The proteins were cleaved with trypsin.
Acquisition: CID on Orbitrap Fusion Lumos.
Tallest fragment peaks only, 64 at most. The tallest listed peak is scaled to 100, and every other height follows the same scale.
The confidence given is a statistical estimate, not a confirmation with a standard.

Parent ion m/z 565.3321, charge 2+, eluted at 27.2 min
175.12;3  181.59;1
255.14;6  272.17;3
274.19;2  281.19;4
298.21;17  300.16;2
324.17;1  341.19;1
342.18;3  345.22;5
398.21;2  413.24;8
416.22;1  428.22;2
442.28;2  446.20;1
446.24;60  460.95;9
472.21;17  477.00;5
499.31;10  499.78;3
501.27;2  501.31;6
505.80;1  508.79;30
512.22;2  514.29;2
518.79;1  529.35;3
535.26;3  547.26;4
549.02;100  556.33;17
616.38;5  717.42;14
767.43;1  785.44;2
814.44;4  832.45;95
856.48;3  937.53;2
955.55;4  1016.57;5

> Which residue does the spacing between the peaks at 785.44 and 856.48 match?
The distance between the peaks is 71.04, which fits the residue mass of alanine (A), 71.04.

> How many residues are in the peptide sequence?
The peptide is 9 residues long.

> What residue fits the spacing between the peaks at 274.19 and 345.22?
The gap comes to 71.03. The residue that fits is alanine (A), residue mass 71.04.

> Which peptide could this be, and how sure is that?
IK(prop)DTSK(prop)AVR
Estimated probability: 90%
Alternatives: none in contention

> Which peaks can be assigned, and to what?
| m/z | ion |
|---|---|
| 832.45 | y_7 |
| 508.79 | y_8²⁺ |
| 298.21 | b_2 |
| 556.33 | p-H2O²⁺ |
| 717.42 | y_6 |
| 413.24 | b_3 |
| 1016.57 | y_8 |
| 345.22 | y_3 |
| 616.38 | y_5 |
| 814.44 | y_7-H2O |
| 955.55 | b_8 |
| 281.19 | b_2-NH3 |
| 529.35 | y_4 |
| 175.12 | y_1 |
| 499.78 | y_8-H2O²⁺ |
| 856.48 | b_7 |
| 274.19 | y_2 |
| 300.16 | int(K(prop)D) |
| 937.53 | b_8-H2O |
| 785.44 | b_6 |
| 514.29 | b_4 |
| 767.43 | b_6-H2O |